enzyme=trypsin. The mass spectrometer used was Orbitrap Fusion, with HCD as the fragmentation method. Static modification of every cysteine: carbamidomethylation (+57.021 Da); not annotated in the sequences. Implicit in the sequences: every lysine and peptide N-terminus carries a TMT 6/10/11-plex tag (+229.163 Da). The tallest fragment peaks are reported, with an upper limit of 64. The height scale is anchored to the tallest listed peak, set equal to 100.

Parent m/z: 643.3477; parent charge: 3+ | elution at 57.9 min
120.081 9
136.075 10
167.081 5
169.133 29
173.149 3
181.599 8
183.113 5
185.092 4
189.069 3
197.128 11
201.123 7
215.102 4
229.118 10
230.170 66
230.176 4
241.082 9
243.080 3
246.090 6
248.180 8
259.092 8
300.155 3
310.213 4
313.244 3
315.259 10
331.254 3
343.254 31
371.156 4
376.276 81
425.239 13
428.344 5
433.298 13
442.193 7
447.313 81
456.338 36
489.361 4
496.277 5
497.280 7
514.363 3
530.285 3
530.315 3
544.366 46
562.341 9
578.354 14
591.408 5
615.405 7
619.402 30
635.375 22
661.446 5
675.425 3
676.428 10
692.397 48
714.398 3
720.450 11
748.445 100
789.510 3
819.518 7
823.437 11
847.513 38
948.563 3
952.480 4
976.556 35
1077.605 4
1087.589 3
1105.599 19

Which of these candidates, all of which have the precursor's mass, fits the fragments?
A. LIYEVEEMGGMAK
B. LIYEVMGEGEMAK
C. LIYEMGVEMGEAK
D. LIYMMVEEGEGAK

Answer: A

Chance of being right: 99%
Annotation:
  748.45 b4
  376.28 y1
  447.31 y2
  230.17 whole tag
  692.40 y5
  847.51 b5
  456.34 b2
  976.56 b6
  343.25 b1
  619.40 b3
  635.38 y4
  1105.60 b7
  578.35 y3
  720.45 a4
  823.44 y6
  136.08 imm Y
  229.12 int(EV)
  315.26 a1
  241.08 int(EE-H2O)
  259.09 int(EE)
  819.52 a5
  201.12 int(EV-CO)
  246.09 int(MGG)
  428.34 a2
  591.41 a3
  1077.61 a7
  952.48 y7
  948.56 a6
  1087.59 b7-H2O
  189.07 int(MG)